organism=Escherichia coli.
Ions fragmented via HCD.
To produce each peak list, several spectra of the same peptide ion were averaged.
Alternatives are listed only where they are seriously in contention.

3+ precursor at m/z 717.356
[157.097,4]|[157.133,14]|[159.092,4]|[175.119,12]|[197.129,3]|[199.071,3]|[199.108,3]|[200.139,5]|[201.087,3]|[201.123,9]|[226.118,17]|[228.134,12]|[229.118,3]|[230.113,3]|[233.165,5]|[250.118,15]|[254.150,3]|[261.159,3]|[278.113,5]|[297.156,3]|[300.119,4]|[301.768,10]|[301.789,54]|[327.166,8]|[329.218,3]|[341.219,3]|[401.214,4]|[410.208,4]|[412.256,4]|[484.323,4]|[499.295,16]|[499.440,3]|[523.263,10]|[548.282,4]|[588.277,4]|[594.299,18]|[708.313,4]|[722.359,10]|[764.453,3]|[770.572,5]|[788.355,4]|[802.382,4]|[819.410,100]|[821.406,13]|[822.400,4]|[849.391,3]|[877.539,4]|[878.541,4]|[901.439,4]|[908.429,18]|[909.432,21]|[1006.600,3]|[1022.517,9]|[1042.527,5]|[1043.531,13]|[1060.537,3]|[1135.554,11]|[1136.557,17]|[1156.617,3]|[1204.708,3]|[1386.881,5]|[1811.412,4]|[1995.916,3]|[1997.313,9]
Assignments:
| m/z | ion |
|---|---|
| 175.119 | y1+ +R |
| 523.263 | y4+ +ANY |
| 594.299 | y5+ +A |
| 722.359 | y6+ +Q |
| 819.410 | y7+ +P |
| 410.208 | y7++ |
| 157.097 | b2+ +GV |
| 588.277 | b6+ |
| 788.355 | b8+ +AE |
| 901.439 | b9+ +L |
| 802.382 | y7-NH3+ |
| 226.118 | b3-H2O+ |
| 297.156 | int PQA |
Hits:
1. GVSC[+57.0215]ALAELTDTLPQAANYR | very likely
Mods: carbamidomethylation on C4 | Elemental formula: C91H148N26O32S | Matched intensity: 34% | Protein: o-succinylbenzoate synthase (menC, P29208)